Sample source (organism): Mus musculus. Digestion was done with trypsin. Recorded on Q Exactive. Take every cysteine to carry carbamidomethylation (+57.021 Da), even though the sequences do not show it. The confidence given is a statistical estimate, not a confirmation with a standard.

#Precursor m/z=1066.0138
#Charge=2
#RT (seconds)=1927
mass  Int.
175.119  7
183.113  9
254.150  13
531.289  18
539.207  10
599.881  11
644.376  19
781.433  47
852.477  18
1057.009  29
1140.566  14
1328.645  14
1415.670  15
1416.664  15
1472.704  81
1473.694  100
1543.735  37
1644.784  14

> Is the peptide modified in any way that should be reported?
None.

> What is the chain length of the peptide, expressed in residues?
20 residues.

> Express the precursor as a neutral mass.
2130.013 Da, from (m/z − 1.00728) × 2.

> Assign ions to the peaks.
y1	175.119
y4	531.289
y5	644.376
y6	781.433
y7	852.477
y9	1140.566
y11	1328.645
y12	1415.670
y13	1472.704
y14	1543.735
y15	1644.784
b2-H2O	183.113
b3-H2O	254.150
parent-H2O^2	1057.009
y12+i	1416.664

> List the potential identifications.
1) VTATNTAGSTSCQAHLQVER, probability 0.99